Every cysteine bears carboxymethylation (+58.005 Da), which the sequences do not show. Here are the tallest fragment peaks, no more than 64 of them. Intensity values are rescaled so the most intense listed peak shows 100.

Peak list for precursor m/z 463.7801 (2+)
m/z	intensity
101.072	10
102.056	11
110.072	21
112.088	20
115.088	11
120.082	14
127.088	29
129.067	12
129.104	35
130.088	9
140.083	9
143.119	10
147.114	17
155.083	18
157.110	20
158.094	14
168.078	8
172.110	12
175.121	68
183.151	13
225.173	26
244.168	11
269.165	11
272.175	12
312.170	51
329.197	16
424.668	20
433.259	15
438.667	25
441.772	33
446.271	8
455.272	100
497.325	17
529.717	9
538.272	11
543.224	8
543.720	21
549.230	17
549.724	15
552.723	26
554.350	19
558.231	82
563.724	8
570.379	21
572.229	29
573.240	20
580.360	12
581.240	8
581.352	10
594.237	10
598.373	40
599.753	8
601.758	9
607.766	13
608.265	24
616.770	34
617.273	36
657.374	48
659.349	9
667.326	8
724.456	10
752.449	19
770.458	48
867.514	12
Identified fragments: 112.088 -> R-NH3 immonium; 157.110 -> y1-H2O+; 158.094 -> y1-NH3+; 175.121 -> y1+; 312.170 -> y3-NH3+; 329.197 -> y3+; 455.272 -> parent-NH3++; 497.325 -> b5+; 570.379 -> a6+; 580.360 -> b6-H2O+; 581.352 -> b6-NH3+; 598.373 -> b6+; 657.374 -> y7+; 724.456 -> a8+; 752.449 -> b8+; 770.458 -> y8+
Candidates:
1. RIGAVTPGR [99%]
PTMs: none; Elemental formula: C39H71N15O11; Intensity explained: 38%; Precursor neutral mass: 925.546 Da; Order taken from the database: G3-V5, P7-G8

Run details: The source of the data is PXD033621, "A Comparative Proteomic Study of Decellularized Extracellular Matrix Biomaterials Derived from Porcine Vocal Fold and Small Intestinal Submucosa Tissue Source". The sample was obtained from Sus scrofa. Sample details: material: small intestinal submucosa; treatment: decellularized (commercial). The peptides come from proteins digested with trypsin. Measured on Orbitrap Fusion.